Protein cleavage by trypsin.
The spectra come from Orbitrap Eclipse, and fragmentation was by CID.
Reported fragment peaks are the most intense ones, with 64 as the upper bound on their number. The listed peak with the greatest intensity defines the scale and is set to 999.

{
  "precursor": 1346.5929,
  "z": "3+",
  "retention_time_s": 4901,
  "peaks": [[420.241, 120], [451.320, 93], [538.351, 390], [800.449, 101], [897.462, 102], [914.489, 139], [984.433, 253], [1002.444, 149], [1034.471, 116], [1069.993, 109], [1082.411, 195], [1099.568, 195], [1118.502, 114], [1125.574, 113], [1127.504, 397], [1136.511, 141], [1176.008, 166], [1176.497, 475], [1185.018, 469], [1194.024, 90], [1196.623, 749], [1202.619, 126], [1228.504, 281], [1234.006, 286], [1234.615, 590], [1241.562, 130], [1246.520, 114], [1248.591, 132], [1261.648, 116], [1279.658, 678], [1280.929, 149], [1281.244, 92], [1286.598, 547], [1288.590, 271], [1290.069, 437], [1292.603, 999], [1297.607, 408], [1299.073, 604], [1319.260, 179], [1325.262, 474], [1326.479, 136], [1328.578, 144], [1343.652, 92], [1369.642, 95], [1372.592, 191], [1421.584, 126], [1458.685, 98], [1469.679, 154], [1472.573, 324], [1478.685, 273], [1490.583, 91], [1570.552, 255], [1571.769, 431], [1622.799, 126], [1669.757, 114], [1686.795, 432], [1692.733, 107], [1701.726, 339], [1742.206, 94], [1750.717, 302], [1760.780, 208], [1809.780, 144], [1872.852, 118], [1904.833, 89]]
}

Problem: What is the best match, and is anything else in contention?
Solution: [+304.2071]-DHNS[+79.9663]EDEDEDK[+304.2071]YADDIDM[+15.9949]PGQNFDSK[+304.2071]
Confidence in the match: high
Other possibilities: none

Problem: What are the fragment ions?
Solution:
y1	451.320
y2	538.351
y4	800.449
y5	914.489
y7	1099.568
y8	1196.623
y9	1343.652
y10	1458.685
y11	1571.769
y12	1686.795
y14	1872.852
y16(2+)	1234.615
y20(2+)	1478.685
y25(2+)	1809.780
b1	420.241
b6	1082.411
b8	1326.479
b10	1570.552
b14(2+)	1176.497
b15(2+)	1234.006
b18(2+)	1421.584
b24(2+)	1750.717
y5-NH3	897.462
y9-CH4SO	1279.658
y12-CH4SO	1622.799
y12-NH3	1669.757
y16-CH4SO(2+)	1202.619
y20-H2O(2+)	1469.679
y25-H3PO4(2+)	1760.780
b6-H3PO4	984.433
b8-H3PO4	1228.504
b10-H3PO4	1472.573
b12-H3PO4(2+)	1034.471
b13-H3PO4(2+)	1069.993
b14-H3PO4(2+)	1127.504
b15-H3PO4(2+)	1185.018
b16-H3PO4(2+)	1241.562
b17-H3PO4(2+)	1299.073
b18-H3PO4(2+)	1372.592
b24-H3PO4(2+)	1701.726
b24-NH3(2+)	1742.206
prec-CH4SO(3+)	1325.262

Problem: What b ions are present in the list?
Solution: b1, b6, b8, b10, b14, b15, b18 and b24.

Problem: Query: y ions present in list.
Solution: y1, y2, y4, y5, y7, y8, y9, y10, y11, y12, y14, y16, y20 and y25.